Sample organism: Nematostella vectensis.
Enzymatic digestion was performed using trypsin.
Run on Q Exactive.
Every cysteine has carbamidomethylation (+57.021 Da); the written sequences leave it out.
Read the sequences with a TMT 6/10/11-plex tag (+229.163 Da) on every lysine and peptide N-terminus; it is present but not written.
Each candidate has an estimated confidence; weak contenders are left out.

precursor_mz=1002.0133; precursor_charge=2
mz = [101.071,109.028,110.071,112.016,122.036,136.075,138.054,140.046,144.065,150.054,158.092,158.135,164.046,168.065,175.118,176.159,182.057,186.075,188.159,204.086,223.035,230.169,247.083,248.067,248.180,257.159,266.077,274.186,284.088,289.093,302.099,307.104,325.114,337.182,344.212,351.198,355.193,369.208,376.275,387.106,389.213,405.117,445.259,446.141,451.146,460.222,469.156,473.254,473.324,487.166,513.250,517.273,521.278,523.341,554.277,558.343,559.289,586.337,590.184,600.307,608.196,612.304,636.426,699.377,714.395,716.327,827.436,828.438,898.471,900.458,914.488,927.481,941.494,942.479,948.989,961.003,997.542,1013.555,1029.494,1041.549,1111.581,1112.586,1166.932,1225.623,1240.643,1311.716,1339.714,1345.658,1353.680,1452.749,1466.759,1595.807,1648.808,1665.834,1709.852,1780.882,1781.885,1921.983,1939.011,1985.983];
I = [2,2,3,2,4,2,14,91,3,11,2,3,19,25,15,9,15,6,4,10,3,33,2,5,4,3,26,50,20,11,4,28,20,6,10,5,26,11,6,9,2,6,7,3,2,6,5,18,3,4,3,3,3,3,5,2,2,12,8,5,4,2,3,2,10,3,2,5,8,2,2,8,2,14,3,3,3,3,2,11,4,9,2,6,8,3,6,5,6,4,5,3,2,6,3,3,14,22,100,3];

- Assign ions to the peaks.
  y1+ (175.12) | y2+ (274.19) | y3+ (389.21) | y4+ (517.27) | b1+ (344.21) | b2+ (473.25) | b3+ (586.34) | b4+ (714.40) | b5+ (828.44) | b6+ (942.48) | b7+ (1041.55) | b8+ (1112.59) | b9+ (1240.64) | b10+ (1339.71) | y1-NH3+ (158.09) | y2-NH3+ (257.16) | y5-CH4SO+ (600.31) | y6-CH4SO+ (699.38) | y7-CH4SO+ (827.44) | y8-CH4SO+ (898.47) | y9-CH4SO+ (997.54) | y10-CH4SO+ (1111.58) | y11-CH4SO+ (1225.62) | y12-CH4SO+ (1353.68) | y13-CH4SO+ (1466.76) | y14-CH4SO+ (1595.81) | b13-CH4SO+ (1665.83) | a2+ (445.26) | a3+ (558.34) | a6+ (914.49) | a7+ (1013.56) | a10+ (1311.72) | immonium Q (101.07) | cleaved tag (230.17)

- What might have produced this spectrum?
  NELQNNVAQVM(+15.99)QDVR (confident, 99%)

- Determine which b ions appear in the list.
  b1, b2, b3, b4, b5, b6, b7, b8, b9 and b10.

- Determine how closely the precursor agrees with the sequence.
  theoretical_mz=1002.0125; error=+0.8 ppm.